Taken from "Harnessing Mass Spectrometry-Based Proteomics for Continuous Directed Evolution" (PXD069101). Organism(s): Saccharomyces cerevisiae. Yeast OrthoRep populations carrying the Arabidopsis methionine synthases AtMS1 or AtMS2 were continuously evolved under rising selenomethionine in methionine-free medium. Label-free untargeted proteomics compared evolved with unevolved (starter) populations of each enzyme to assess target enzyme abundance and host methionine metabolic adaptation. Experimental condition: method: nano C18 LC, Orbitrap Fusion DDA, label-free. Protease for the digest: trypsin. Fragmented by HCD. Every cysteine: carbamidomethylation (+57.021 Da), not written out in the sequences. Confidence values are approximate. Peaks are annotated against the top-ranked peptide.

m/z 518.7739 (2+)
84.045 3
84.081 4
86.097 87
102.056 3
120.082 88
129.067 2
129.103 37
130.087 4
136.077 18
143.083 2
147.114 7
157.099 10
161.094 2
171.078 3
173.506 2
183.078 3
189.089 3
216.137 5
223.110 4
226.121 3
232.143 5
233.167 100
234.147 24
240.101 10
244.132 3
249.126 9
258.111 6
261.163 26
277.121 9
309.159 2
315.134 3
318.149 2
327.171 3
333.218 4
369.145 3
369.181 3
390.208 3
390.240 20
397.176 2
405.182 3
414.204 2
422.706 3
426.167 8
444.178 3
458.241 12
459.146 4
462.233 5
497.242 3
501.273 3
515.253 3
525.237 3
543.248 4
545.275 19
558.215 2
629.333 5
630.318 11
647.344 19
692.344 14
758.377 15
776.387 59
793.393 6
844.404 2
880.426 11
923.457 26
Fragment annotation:
E-H2O immonium 84.045
K-NH3 immonium 84.081
L/I immonium 86.097
E immonium 102.056
F immonium 120.082
y1-H2O+ 129.103
y1-NH3+ 130.087
y1+ 147.114
int(GV) 157.099
y2-H2O+ 216.137
int(GVS-H2O) 226.121
a2+ 233.167
y2+ 234.147
int(EQ-H2O) 240.101
int(GVS) 244.132
int(FE-CO) 249.126
int(EQ) 258.111
b2+ 261.163
int(FE) 277.121
int(QEG) 315.134
y3+ 333.218
b3+ 390.208
y4+ 390.240
int(FEQ) 405.182
int(QEGV) 414.204
int(EQEG) 444.178
y8++ 462.233
y5-H2O+ 501.273
y6-H2O+ 629.333
y6-NH3+ 630.318
y6+ 647.344
y7-H2O+ 758.377
y7+ 776.387
y8+ 923.457
Possible sequences: {"LFEQEGVSK": "99%"}
Monoisotopic mass: 1035.5237 Da; Cleavages seen: 7 of 8; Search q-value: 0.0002; Taxon: Saccharomyces cerevisiae; Residues whose order the peaks leave open: Q4-E5